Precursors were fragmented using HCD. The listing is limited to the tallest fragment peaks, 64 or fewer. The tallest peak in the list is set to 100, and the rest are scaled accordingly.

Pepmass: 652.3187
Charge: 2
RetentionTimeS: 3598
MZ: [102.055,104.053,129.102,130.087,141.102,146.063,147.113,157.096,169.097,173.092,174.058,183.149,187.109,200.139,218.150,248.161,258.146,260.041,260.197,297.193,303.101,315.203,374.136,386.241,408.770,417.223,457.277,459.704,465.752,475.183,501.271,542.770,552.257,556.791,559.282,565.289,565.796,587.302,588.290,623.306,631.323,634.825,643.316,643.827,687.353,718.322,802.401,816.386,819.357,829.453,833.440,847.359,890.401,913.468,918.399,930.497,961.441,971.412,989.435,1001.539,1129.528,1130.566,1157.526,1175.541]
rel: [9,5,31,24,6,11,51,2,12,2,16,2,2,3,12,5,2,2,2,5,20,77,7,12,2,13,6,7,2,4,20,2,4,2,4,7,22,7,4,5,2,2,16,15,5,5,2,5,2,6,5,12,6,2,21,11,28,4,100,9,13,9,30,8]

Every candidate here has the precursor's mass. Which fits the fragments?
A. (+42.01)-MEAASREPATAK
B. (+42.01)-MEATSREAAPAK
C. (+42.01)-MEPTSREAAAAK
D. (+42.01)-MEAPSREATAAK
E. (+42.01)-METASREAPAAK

Candidate B. Ion matches (b and y): 12 for A, 21 for B, 9 for C, 14 for D and 17 for E.

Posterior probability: 99%
Explained peaks:
102.055: imm. E
104.053: imm. M
129.102: y1-H2O
130.087: y1-NH3
141.102: internal-AP-CO
146.063: a1
147.113: y1
169.097: internal-AP
173.092: internal-AT
174.058: b1
200.139: y2-H2O
218.150: y2
297.193: y3-H2O
303.101: b2
315.203: y3
374.136: b3
386.241: y4
457.277: y5
459.704: b8++
465.752: y9++
475.183: b4
501.271: y10++
556.791: y11-H2O++
565.796: y11++
643.316: p-H2O++
718.322: b6
829.453: y8
847.359: b7
890.401: a8
913.468: y9-NH3
918.399: b8
930.497: y9
961.441: a9
989.435: b9
1001.539: y10
1129.528: a11
1157.526: b11